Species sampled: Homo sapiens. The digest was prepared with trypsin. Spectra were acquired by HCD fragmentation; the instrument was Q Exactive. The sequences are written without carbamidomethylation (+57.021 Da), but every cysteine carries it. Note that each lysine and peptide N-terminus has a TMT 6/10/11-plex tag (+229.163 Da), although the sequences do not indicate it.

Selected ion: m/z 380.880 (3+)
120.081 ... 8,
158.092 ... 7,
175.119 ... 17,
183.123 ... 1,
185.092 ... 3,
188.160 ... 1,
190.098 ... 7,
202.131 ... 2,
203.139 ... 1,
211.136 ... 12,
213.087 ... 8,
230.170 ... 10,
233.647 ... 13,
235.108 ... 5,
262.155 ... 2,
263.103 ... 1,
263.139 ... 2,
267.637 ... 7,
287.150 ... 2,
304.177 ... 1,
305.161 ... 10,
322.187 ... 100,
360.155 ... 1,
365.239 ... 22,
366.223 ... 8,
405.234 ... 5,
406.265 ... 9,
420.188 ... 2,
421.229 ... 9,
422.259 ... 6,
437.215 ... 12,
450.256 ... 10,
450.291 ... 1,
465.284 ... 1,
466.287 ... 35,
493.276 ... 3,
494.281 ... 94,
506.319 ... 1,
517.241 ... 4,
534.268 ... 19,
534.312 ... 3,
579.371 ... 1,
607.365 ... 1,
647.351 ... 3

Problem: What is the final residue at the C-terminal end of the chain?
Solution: Arginine, symbol R.

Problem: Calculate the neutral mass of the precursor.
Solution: Result 1139.618 Da; calc: (m/z − 1.00728) × 3.

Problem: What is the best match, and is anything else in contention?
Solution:
#1 TYLPDFR [confident, 99%]

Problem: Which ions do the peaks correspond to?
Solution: {"120.081": "Imm-F", "158.092": "y1-NH3", "175.119": "y1", "185.092": "int(PD-CO)", "213.087": "int(PD)", "230.170": "tag ion", "235.108": "int(DF-CO)", "263.103": "int(DF)", "267.637": "y4^2", "304.177": "y2-H2O", "305.161": "y2-NH3", "322.187": "y2", "360.155": "int(PDF)", "420.188": "y3-NH3", "437.215": "y3", "466.287": "a2", "494.281": "b2", "517.241": "y4-NH3", "534.268": "y4", "579.371": "a3", "607.365": "b3", "647.351": "y5"}

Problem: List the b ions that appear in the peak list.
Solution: b2 and b3.

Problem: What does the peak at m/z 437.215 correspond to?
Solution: The peak at m/z 437.215 is y3: the last 3 residues (DFR), charge 1+.

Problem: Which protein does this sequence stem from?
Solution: GDP-L-fucose synthase (GFUS, Q13630), residues 291 to 297.